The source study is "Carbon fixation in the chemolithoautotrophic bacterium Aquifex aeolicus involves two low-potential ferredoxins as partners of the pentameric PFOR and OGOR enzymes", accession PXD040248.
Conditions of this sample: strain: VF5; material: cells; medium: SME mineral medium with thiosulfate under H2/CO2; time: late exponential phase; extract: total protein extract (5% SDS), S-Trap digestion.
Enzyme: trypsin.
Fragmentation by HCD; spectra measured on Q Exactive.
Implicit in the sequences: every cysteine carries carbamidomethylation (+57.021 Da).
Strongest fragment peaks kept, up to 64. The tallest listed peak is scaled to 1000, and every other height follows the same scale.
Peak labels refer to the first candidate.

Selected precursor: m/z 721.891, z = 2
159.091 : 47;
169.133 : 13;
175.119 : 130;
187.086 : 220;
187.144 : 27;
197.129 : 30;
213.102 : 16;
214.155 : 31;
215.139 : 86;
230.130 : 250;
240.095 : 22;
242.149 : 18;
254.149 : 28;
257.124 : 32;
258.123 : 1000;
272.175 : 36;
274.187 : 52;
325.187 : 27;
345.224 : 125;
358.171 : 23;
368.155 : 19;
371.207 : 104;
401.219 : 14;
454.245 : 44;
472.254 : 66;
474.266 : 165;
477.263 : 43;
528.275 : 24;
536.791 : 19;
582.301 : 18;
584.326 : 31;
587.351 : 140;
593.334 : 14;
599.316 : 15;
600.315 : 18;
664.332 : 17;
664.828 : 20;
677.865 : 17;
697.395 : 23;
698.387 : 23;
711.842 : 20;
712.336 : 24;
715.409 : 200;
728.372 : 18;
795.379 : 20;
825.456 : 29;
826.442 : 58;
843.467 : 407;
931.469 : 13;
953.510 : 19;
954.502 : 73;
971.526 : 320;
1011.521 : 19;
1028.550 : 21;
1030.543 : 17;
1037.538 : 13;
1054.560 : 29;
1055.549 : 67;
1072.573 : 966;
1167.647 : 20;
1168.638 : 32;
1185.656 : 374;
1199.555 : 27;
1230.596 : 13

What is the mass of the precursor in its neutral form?
1441.767 Da, calculated as (m/z − 1.00728) × 2.

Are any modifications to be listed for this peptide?
No, there is none to report.

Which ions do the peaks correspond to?
258.123 b2; 1072.573 y9; 843.467 y7; 1185.656 y10; 971.526 y8; 230.130 a2; 715.409 y6; 474.266 y4; 587.351 y5; 175.119 y1; 345.224 y3; 371.207 b3; 215.139 internal-IT; 954.502 y8-NH3; 1055.549 y9-NH3; 472.254 b4; 826.442 y7-NH3; 274.187 y2; 159.091 immonium W; 454.245 b4-H2O; 477.263 y8-H2O(2+); 257.124 internal-QQ; 1168.638 y10-NH3; 584.326 y10-H2O(2+); 214.155 internal-QI-CO; 197.129 internal-IT-H2O; 1054.560 y9-H2O; 825.456 y7-H2O; 187.144 internal-IT-CO; 528.275 y9-NH3(2+); 358.171 internal-TQQ; 698.387 y6-NH3; 697.395 y6-H2O; 1167.647 y10-H2O; 953.510 y8-H2O; 536.791 y9(2+); 600.315 b5; 582.301 b5-H2O; 728.372 b6; 242.149 internal-QI; 677.865 y11-NH3(2+); 593.334 y10(2+); 401.219 internal-WIT

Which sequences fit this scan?
AWITQQQIEAVR
Est. probability: 99%
Could also be: none in contention

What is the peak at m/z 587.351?
For m/z 587.351, the assignment is y5: the last 5 residues (IEAVR), charge 1+.

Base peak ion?
The identity of the m/z 258.123 peak is b2: the first 2 residues (AW), charge 1+.

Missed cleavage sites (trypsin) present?
There are none.